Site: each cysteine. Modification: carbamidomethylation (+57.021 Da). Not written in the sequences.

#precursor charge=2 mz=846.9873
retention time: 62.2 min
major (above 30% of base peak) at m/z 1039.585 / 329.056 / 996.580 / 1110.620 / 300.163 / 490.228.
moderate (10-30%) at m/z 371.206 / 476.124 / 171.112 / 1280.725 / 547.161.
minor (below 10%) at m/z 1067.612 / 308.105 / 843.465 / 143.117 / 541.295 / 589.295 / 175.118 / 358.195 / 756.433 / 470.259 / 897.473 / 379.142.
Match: GIELGIAPVSPATGAALR
Reliability: fairly high, 90%
Molecular formula: C75H129N21O23 | Error: +1.8 ppm | Backbone bonds with an ion: 8 of 17 | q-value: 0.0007
Annotated peaks: {"1039.59": "y11", "1110.62": "y12", "171.11": "b2", "1280.73": "y14", "843.47": "y9", "143.12": "a2", "175.12": "y1", "756.43": "y8", "470.26": "b5"}

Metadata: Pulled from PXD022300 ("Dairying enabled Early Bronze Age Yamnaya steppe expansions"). Sample conditions: organism: Homo sapiens; material: dental calculus (ancient). Cleaved with trypsin. The spectra were recorded on Q Exactive HF.